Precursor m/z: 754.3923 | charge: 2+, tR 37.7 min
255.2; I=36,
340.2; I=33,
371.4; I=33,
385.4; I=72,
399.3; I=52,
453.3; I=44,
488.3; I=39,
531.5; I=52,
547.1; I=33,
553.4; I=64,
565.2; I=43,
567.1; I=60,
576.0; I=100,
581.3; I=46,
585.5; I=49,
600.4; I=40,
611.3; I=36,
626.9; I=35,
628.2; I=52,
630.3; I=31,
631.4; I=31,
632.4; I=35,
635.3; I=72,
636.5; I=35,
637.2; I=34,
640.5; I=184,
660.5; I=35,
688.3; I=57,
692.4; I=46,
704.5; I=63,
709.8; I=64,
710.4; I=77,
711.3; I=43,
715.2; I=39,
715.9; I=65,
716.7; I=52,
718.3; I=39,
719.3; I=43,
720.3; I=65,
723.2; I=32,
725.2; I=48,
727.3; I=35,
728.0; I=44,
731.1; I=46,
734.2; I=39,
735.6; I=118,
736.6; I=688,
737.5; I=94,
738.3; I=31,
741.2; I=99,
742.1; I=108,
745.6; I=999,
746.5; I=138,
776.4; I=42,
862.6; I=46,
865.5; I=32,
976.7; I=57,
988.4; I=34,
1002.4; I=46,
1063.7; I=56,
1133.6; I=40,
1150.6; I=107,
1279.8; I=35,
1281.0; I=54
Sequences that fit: {"EVESSNLNFVNKK": "99%"}
Calculated monoisotopic mass: 1506.7678 Da | Bond coverage: 7 of 12 | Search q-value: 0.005 | Order taken from the database: E1-V2, L7-N8, V10-K13
Peak identities: 745.6 [precursor-H2O++] | 640.5 [y11++] | 1150.6 [y10] | 576.0 [y10++] | 741.2 [b7-H2O] | 635.3 [y5] | 976.7 [y8] | 1063.7 [y9] | 628.2 [b6-H2O] | 862.6 [y7] | 1133.6 [y10-NH3] | 488.3 [y4] | 1279.8 [y11] | 636.5 [y5 isotope] | 340.2 [b3-H2O]

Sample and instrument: Sample origin: Clostridioides difficile 050-P50-2011. Experimental condition: material: cells (cytoplasmic proteome); genotype: wild type; treatment: low iron; dose: 0.2 µM iron; time: exponential growth phase; medium: Clostridium difficile minimal medium (CDMM). Protein cleavage by trypsin. Setup: LTQ Orbitrap Elite, CID. Fragment m/z values are accurate only to about 0.5.